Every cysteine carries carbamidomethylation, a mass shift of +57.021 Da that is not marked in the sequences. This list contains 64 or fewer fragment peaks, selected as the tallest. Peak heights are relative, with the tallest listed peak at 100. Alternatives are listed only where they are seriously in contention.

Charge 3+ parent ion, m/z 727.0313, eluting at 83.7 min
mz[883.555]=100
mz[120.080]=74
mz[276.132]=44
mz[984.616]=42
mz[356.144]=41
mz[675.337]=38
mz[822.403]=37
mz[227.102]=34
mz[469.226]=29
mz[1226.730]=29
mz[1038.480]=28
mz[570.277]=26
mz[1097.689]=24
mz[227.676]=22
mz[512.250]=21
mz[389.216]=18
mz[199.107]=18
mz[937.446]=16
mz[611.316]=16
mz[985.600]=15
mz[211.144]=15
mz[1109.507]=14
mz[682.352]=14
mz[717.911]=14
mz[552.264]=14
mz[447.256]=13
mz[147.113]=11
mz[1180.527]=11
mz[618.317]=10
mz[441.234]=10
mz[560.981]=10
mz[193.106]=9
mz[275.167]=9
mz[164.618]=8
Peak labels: {"y1 +K": 147.113, "y2 +Q": 275.167, "y5 +QTN": 618.317, "y6 +G": 675.337, "y7 +F": 822.403, "y8 +D": 937.446, "y8^2": 469.226, "y9 +T": 1038.480, "y10 +A": 1109.507, "b3 +AGF": 276.132, "b4 +L": 389.216, "internal PLWD": 512.250, "internal PLWDV": 611.316, "internal PLWDVA": 682.352, "imm F": 120.080}
Sequences that fit: {"AGFLPLWDVAATDFGQTNQK": "99%"}
Molecular formula: C100H147N25O30 | Error: -1.1 ppm | Explained intensity: 45% | Backbone bonds with an ion: 10 of 19 | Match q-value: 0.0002 | Organism: Homo sapiens | Order not fixed by the main ion series: A1-F3, P5-A10, Q16-N18

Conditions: Taxon: Homo sapiens. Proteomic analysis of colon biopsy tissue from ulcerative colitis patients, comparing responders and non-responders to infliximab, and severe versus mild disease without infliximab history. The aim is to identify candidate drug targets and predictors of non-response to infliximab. Conditions of this sample: material: colon biopsy tissue; clinical group: severe ulcerative colitis; treatment: none (no infliximab history). Digest: trypsin. Instrument used: Orbitrap Exploris 480. Fragmentation used: HCD.